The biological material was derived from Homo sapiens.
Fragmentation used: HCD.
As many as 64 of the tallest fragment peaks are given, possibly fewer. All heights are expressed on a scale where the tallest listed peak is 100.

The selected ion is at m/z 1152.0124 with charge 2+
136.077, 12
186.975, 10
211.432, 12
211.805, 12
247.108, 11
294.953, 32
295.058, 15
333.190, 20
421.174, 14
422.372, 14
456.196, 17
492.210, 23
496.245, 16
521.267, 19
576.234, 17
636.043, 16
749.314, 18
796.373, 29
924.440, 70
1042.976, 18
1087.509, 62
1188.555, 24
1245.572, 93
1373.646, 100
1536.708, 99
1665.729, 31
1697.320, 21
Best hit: SSYTAQEYGAGTYGASSTTSTGR 90%
Modified residues: none
Chemical formula: C95H143N27O40
Monoisotopic mass: 2301.9986 Da
Error: +5.1 ppm
Intensity explained: 74%
Backbone bonds with an ion: 10 of 22
Protein: Probable ATP-dependent RNA helicase DDX17 (DDX17, Q92841)
Protein's organism: Homo sapiens
Marked peaks:
136.077, 12 = immonium Y
186.975, 10 = ?
211.432, 12 = ?
211.805, 12 = ?
247.108, 11 = ?
294.953, 32 = ?
295.058, 15 = ?
333.190, 20 = y3
421.174, 14 = b4-H2O
422.372, 14 = ?
456.196, 17 = ?
492.210, 23 = b5-H2O
496.245, 16 = ?
521.267, 19 = y5
576.234, 17 = ?
636.043, 16 = ?
749.314, 18 = b7-H2O
796.373, 29 = y8
924.440, 70 = y10
1042.976, 18 = ?
1087.509, 62 = y11
1188.555, 24 = y12
1245.572, 93 = y13
1373.646, 100 = y15
1536.708, 99 = y16
1665.729, 31 = y17
1697.320, 21 = ?